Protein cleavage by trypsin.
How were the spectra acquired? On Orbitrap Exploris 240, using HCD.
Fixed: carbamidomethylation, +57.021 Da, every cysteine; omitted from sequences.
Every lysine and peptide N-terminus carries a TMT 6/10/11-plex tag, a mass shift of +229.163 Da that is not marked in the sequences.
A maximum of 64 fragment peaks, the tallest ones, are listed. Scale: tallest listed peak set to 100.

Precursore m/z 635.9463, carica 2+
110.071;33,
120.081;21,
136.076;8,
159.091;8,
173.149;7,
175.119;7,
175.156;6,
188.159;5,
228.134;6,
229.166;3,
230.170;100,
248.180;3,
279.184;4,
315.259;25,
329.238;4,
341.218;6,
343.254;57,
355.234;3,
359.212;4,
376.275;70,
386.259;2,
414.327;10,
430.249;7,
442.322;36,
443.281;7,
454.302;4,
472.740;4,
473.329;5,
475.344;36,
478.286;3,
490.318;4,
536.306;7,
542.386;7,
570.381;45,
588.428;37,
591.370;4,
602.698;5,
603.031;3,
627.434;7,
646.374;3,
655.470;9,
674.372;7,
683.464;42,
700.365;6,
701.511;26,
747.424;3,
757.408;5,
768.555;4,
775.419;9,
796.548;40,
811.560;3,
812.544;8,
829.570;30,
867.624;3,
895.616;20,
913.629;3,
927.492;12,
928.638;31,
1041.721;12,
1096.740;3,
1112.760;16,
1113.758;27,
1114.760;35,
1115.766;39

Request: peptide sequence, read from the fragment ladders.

The precursor ion at m/z 635.9463 carries charge 2+, so its neutral mass is 1269.878 Da.

y series, reading in from the C-terminus, initial value water plus a proton (19.018):
y1 376.275: +357.257 = K(+229.16)
y2 475.344: +99.069 = V
y3 588.428: +113.084 = L/I
y4 701.511: +113.083 = L/I
y5 829.570: +128.059 = Q
y6 928.638: +99.068 = V
Delta (MH+ - last y): 342.25 = L/I with the terminal +229.16

b-ion series, N-terminus onward, starting at 1.007 (a proton):
b1 343.254: +342.247 = L/I with the terminal +229.16
b2 442.322: +99.068 = V
b3 570.381: +128.059 = Q
b4 683.464: +113.083 = L/I
b5 796.548: +113.084 = L/I
b6 895.616: +99.068 = V
MH+ less water exceeds the last b ion by 357.26, corresponding to K(+229.16)

Calculated mass 1269.879 Da; matched peptide LVQLLVK. Caveat: nothing in these steps tells L from I.

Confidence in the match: confident
Peak labels: y1 +K 376.275 | y2 +V 475.344 | y3 +L 588.428 | y4 +L 701.511 | y5 +Q 829.570 | y6 +V 928.638 | b1 +L 343.254 | b2 +V 442.322 | b3 +Q 570.381 | b4 +L 683.464 | b5 +L 796.548 | b6 +V 895.616 | y5-NH3 812.544 | a1 315.259 | a2 414.327 | a3 542.386 | a4 655.470 | a5 768.555 | a6 867.624 | p-NH3++ 627.434 | VQ internal 228.134 | VQL internal 341.218 | QLL internal 355.234 | VQLL internal 454.302 | whole tag 230.170